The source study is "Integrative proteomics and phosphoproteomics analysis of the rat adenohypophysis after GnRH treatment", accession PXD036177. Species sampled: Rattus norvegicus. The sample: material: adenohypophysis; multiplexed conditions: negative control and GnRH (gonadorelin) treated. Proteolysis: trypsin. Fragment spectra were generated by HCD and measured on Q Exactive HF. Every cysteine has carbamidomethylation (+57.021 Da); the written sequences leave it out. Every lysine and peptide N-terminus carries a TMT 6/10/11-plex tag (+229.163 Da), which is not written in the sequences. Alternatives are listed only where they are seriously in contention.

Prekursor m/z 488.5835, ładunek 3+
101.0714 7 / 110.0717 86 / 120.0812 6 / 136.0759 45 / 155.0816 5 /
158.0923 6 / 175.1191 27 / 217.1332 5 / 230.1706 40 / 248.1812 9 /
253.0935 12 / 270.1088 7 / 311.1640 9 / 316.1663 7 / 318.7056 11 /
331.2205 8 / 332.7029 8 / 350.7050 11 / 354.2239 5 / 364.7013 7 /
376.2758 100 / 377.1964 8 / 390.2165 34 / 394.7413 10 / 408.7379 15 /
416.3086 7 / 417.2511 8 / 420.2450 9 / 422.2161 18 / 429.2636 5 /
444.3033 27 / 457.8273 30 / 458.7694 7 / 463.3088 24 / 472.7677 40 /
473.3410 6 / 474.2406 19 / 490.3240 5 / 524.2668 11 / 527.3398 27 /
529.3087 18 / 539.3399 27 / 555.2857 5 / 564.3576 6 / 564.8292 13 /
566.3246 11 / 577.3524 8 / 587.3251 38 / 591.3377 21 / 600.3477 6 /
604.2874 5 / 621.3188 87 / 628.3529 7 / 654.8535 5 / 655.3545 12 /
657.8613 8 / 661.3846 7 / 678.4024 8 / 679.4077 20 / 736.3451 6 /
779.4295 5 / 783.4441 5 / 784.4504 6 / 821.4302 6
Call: TIM[Oxidation]HDPFAMR - 99%
Mods: oxidation on M3; Formula: C61[13C]4H103N16[15N]O17S2; Calculated monoisotopic mass: 1462.7264 Da; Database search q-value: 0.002; Observed mass: 1462.729 Da; Order not fixed by the main ion series: A8-M9
Fragment matches:
m/z 110.0717: immonium H
m/z 120.0812: immonium F
m/z 158.0923: y1-NH3
m/z 175.1191: y1
m/z 230.1706: whole tag
m/z 311.1640: y5^2
m/z 316.1663: internal PFA
m/z 331.2205: b1
m/z 364.7013: b4^2
m/z 377.1964: y3
m/z 416.3086: a2
m/z 422.2161: b5^2
m/z 444.3033: b2
m/z 524.2668: y4
m/z 527.3398: b3-CH4SO
m/z 591.3377: b3
m/z 604.2874: y5-NH3
m/z 621.3188: y5
m/z 736.3451: y6
m/z 779.4295: b5-CH4SO